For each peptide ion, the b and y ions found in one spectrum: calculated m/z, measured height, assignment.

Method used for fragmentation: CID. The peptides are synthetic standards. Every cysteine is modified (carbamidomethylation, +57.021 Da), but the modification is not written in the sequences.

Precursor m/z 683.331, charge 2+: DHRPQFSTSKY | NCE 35
253.093=10 b2
310.176=20 y2
391.191=10 b6++
397.208=20 y3
409.194=50 b3
485.230=20 b8++
498.256=20 y4
528.747=50 b9++
557.288=20 y9++
585.288=70 y5
592.794=190 b10++
625.817=999 y10++
634.306=140 b5
732.356=20 y6
781.374=30 b6
868.406=20 b7
957.468=70 y8
969.454=30 b8
1056.486=40 b9
1113.569=20 y9

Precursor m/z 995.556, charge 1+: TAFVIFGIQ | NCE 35
419.229=10 b4
464.250=90 y4
532.313=50 b5
577.334=50 y5
676.403=20 y6
679.381=150 b6
736.403=320 b7
823.471=40 y7
849.487=999 b8

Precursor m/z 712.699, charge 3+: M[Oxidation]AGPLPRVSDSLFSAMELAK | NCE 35
219.080=70 b2
276.101=70 b3
296.162=10 y5++
331.234=50 y3
370.200=10 b7++
373.154=20 b4
375.197=30 y7++
419.734=10 b8++
448.731=110 y8++
460.277=70 y4
463.250=40 b9++
486.238=100 b5
505.273=30 y9++
520.763=80 b10++
548.789=10 y10++
564.279=170 b11++
583.291=30 b6
591.317=160 y5
620.821=599 b12++
649.818=70 y12++
662.354=330 y6
694.356=999 b13++
699.353=80 y13++
737.872=170 b14++
749.386=480 y7
773.390=90 b15++
777.403=40 y14++
825.930=130 y15++
838.460=40 b8
838.910=160 b16++
882.472=60 y16++
896.455=679 y8
903.432=100 b17++
925.492=50 b9
930.998=889 y17++
959.974=879 b18++
995.027=100 y19++
995.492=240 b19++
1009.539=50 y9
1040.519=20 b10
1096.571=100 y10
1127.551=60 b11
1211.598=20 y11
1240.635=110 b12

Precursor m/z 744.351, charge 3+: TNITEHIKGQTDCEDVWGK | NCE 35
216.098=60 b2
245.145=30 y4++
329.182=60 b3
390.214=100 y3
405.211=20 b7++
430.230=30 b4
469.259=20 b8++
489.282=140 y4
497.769=30 b9++
504.708=10 y8++
555.232=40 y9++
559.272=30 b5
561.799=40 b10++
604.309=100 y5
612.323=40 b11++
619.261=20 y10++
647.772=50 y11++
669.836=110 b12++
696.331=90 b6
711.820=509 y12++
733.352=120 y6
768.362=150 y13++
809.415=100 b7
814.373=40 b14++
836.891=250 y14++
871.886=110 b15++
893.382=190 y7
901.412=260 y15++
921.420=90 b16++
937.510=70 b8
951.936=999 y16++
994.532=20 b9
1008.409=340 y8
1014.460=90 b17++
1042.971=40 b18++
1065.500=40 y18++
1109.457=90 y9
1122.590=20 b10
1223.638=20 b11
1237.515=20 y10
1294.537=80 y11
1422.632=20 y12

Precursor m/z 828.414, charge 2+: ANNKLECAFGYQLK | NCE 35
260.197=40 y2
300.130=30 b3
388.255=70 y3
428.225=100 b4
524.748=130 b9++
541.309=280 b5
551.319=100 y4
553.258=20 b10++
558.263=10 y9++
608.340=490 y5
634.790=70 b11++
670.352=260 b6
678.853=210 y11++
698.819=40 b12++
735.874=350 y12++
755.409=400 y6
792.896=130 y13++
901.420=120 b8
986.476=729 y8
1048.488=220 b9
1105.510=50 b10
1115.519=999 y9
1228.603=859 y10
1268.573=130 b11
1356.698=70 y11
1396.631=120 b12
1470.741=20 y12
1509.715=70 b13

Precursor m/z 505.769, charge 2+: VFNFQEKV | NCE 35
246.181=100 y2
247.144=330 b2
325.679=20 y5++
361.187=90 b3
375.224=80 y3
382.701=30 y6++
447.229=559 b7++
456.235=180 y7++
636.314=80 b5
650.351=170 y5
764.394=999 y6
765.357=500 b6
893.452=150 b7
911.462=80 y7

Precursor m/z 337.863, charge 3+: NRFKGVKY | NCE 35
136.079=789 b2++
182.081=310 y1
205.126=20 y3++
233.637=160 y4++
271.151=210 b2
273.661=140 b4++
297.684=40 y5++
302.172=50 b5++
310.176=230 y2
351.706=50 b6++
371.218=50 y6++
409.245=40 y3
415.753=999 b7++
418.220=310 b3
449.269=80 y7++
466.266=679 y4
546.315=200 b4
603.336=20 b5
702.405=110 b6

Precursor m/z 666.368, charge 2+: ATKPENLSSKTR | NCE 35
301.187=10 b3
403.230=10 y7++
404.262=10 y3
467.751=10 y8++
516.278=150 y9++
578.326=60 y5
579.312=10 b11++
580.325=420 y10++
630.849=50 y11++
641.325=30 b6
691.410=40 y6
805.453=140 y7
841.441=10 b8
934.495=60 y8
1031.548=999 y9
1157.616=10 b11

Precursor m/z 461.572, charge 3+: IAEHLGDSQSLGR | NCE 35
173.116=40 y3++
175.119=70 y1
185.128=170 b2
216.632=60 y4++
226.119=20 b4++
232.140=210 y2
280.661=50 y5++
282.661=20 b5++
311.171=30 b6++
314.171=40 b3
324.177=90 y6++
345.224=360 y3
368.685=120 b7++
381.691=20 y7++
410.201=40 y8++
412.201=180 b8++
432.257=999 y4
451.230=80 b4
466.743=10 y9++
476.230=260 b9++
519.746=240 b10++
535.273=50 y10++
560.315=120 y5
564.314=70 b5
576.288=80 b11++
599.794=599 y11++
604.799=10 b12++
621.336=40 b6
635.313=649 y12++
647.347=50 y6
736.362=150 b7
762.374=30 y7
819.396=20 y8
823.394=50 b8
951.453=20 b9

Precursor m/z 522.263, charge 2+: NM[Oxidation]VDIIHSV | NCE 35
205.118=70 y2
228.134=10 y4++
262.086=589 b2
284.676=10 y5++
342.177=280 y3
361.154=220 b3
391.724=40 y7++
420.208=130 b7++
455.261=410 y4
463.724=390 b8++
465.242=140 y8++
476.181=160 b4
568.345=170 y5
589.265=100 b5
683.372=679 y6
702.349=80 b6
782.441=999 y7
839.408=100 b7
926.440=50 b8